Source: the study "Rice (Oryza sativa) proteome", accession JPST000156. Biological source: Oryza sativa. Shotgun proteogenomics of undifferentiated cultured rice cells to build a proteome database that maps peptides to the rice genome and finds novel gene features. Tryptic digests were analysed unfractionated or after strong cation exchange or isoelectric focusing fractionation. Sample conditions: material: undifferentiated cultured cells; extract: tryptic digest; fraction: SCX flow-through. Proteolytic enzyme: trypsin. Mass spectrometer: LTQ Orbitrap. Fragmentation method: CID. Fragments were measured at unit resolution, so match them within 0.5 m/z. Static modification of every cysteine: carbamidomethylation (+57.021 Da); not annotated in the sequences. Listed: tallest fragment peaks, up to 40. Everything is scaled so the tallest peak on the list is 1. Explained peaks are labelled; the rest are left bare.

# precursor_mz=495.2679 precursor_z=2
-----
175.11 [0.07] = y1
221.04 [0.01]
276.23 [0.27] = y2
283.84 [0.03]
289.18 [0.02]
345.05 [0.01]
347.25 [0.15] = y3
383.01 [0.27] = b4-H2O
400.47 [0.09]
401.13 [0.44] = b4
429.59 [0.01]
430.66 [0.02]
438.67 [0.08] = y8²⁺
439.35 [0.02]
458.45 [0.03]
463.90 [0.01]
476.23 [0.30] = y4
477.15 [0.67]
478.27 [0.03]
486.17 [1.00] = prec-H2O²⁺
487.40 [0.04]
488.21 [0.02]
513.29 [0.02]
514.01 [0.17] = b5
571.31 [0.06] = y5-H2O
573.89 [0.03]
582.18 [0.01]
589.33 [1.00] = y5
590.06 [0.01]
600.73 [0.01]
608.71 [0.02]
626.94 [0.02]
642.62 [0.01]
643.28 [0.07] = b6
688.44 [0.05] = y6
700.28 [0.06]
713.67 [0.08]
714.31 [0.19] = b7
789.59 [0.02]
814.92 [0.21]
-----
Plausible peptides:
1) (+42.01)-ASTVLEATR 99%
Theoretical neutral mass: 988.5189 Da | Matched intensity: 73% | Bond coverage: 7 of 8 | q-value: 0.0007 | Protein: Os03g0717600 protein (LOC_Os03g50850, Q10DW3) | Protein positions: 2-10 | Measured neutral mass: 988.521 Da | Order not fixed by the main ion series: S2-T3